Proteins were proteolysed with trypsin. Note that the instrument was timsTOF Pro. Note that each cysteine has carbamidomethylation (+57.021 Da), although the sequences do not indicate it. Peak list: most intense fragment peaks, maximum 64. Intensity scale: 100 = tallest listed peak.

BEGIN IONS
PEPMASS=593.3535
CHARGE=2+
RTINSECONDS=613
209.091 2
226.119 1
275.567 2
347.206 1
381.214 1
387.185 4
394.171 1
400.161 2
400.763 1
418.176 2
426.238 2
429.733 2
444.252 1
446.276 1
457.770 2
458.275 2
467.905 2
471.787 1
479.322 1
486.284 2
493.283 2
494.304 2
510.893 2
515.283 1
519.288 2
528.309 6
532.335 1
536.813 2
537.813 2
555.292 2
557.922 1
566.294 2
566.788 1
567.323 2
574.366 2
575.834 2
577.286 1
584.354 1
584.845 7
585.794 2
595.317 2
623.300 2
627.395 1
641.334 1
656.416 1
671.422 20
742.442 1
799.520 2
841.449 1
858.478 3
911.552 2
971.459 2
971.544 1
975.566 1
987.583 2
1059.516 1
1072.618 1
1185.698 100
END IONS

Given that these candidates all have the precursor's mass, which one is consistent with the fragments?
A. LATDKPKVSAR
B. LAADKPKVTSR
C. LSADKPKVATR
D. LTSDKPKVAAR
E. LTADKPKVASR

C fits best. How many b and y ions does each candidate match? 2 for A, 2 for B, 11 for C, 3 for D and 3 for E.

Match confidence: 99%
Assigned peaks:
mz,ion
347.206,y3
387.185,b4
446.276,y4
457.770,y8²⁺
458.275,y8²⁺ isotope
493.283,y9²⁺
515.283,b5
536.813,y10²⁺
574.366,y5
584.354,precursor-H2O²⁺
584.845,precursor-NH3²⁺
595.317,b6-NH3
671.422,y6
799.520,y7
1072.618,y10
1185.698,precursor